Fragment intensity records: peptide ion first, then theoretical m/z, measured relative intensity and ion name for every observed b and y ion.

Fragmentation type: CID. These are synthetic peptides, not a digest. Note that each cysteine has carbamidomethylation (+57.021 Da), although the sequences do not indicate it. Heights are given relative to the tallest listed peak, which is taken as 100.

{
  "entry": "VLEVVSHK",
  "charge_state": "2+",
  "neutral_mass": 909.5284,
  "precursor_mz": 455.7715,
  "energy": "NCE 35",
  "mz_array": [147.113, 213.160, 235.640, 284.172, 285.174, 342.202, 349.695, 371.204, 382.719, 406.237, 441.271, 470.272, 540.339, 569.341, 627.371, 698.383, 764.430, 811.467],
  "intensity_array": [1.8, 28.9, 0.1, 1.8, 0.4, 14.4, 8.1, 10.8, 0.3, 21.4, 8.3, 17.4, 3.1, 27.8, 1.0, 100.0, 4.2, 5.9],
  "ion": ["y1", "b2", "y4^2", "y2", "y5^2", "b3", "y6^2", "y3", "b7^2", "y7^2", "b4", "y4", "b5", "y5", "b6", "y6", "b7", "y7"]
}

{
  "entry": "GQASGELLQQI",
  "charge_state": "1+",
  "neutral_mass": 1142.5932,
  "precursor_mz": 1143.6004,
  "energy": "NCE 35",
  "mz_array": [344.156, 388.219, 401.178, 501.303, 530.221, 614.387, 643.305, 743.430, 756.389, 800.451, 884.447, 887.483, 958.520, 1012.506, 1086.579],
  "intensity_array": [0.2, 3.1, 0.4, 4.2, 2.5, 8.4, 18.5, 2.1, 57.5, 7.0, 63.8, 13.1, 21.7, 100.0, 0.3],
  "ion": ["b4", "y3", "b5", "y4", "b6", "y5", "b7", "y6", "b8", "y7", "b9", "y8", "y9", "b10", "y10"]
}

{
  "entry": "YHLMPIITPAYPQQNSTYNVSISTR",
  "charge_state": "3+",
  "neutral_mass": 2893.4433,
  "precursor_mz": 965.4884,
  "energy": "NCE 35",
  "mz_array": [276.167, 282.161, 301.130, 363.199, 378.199, 414.214, 470.248, 476.283, 485.265, 520.772, 545.254, 563.315, 564.288, 621.310, 642.307, 650.842, 662.383, 685.339, 699.368, 749.368, 755.391, 763.397, 776.426, 797.895, 827.427, 868.475, 879.426, 884.448, 927.964, 939.489, 1013.995, 1040.537, 1066.575, 1070.537, 1117.041, 1127.569, 1137.613, 1166.575, 1210.091, 1241.126, 1241.612, 1297.668, 1300.676, 1360.673, 1369.671, 1397.729, 1497.729, 1525.787, 1594.782, 1653.846],
  "intensity_array": [0.8, 1.0, 1.1, 9.7, 0.7, 2.4, 2.1, 3.9, 1.1, 1.1, 7.8, 27.7, 12.1, 1.8, 4.0, 2.0, 7.3, 6.8, 1.0, 3.4, 8.6, 7.6, 7.9, 100.0, 15.4, 21.5, 25.8, 4.1, 4.5, 18.7, 6.7, 6.6, 1.8, 5.4, 3.2, 7.6, 11.3, 20.2, 6.1, 2.2, 12.5, 1.5, 28.5, 3.5, 3.6, 0.8, 1.5, 0.8, 12.5, 0.7],
  "ion": ["y2", "y5^2", "b2", "y3", "b6^2", "b3", "y8^2", "y4", "b8^2", "y9^2", "b4", "y5", "y10^2", "y11^2", "b5", "b11^2", "y6", "y12^2", "b12^2", "y13^2", "b6", "b13^2", "y7", "y14^2", "b14^2", "b7", "y15^2", "b15^2", "b16^2", "y8", "y18^2", "y9", "b9", "y19^2", "b19^2", "y10", "b10", "b20^2", "b21^2", "y22^2", "y11", "y23^2", "b11", "b24^2", "y12", "b12", "y13", "b13", "y14", "b14"]
}